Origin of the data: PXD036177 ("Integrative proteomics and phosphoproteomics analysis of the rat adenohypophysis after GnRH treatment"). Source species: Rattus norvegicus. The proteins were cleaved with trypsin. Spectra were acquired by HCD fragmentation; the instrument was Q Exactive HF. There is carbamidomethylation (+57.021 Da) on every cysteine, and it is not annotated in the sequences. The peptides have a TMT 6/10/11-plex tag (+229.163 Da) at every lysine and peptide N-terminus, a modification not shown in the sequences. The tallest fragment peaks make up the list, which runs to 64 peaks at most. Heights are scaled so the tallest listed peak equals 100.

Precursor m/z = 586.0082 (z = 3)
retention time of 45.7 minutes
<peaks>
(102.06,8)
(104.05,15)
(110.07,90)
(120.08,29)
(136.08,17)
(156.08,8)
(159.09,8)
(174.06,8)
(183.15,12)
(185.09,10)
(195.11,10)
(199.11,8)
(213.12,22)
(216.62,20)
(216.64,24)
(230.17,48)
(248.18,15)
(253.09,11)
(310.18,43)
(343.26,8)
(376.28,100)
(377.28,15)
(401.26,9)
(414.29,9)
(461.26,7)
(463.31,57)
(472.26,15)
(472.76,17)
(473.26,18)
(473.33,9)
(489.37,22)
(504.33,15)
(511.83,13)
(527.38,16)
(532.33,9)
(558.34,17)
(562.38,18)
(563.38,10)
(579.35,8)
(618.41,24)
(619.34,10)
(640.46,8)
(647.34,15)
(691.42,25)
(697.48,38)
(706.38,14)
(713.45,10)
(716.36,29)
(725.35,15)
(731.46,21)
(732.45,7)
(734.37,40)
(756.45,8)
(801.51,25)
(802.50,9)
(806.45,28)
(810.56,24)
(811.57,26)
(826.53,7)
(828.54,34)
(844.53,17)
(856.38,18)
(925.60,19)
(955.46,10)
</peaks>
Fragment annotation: 102.06 [immonium E], 159.09 [immonium W], 230.17 [tag ion], 376.28 [y1], 461.26 [b3], 463.31 [y6++], 489.37 [y2], 511.83 [y7++], 618.41 [y3], 619.34 [a4], 647.34 [b4], 716.36 [b5-H2O], 734.37 [b5], 828.54 [y5], 925.60 [y6]
Possible sequences:
- GSSWSPPPIEIK: high, 99%
Formula: C76[13C]8H132N16[15N]2O22
Calculated mass: 1754.9973 Da
Precursor error: +3.1 ppm
Intensity explained: 34%
Protein match: AT hook containing transcription factor 1 (Ahctf1, A0A0G2K160)
Protein positions: 2253-2264
Protein's organism: Rattus norvegicus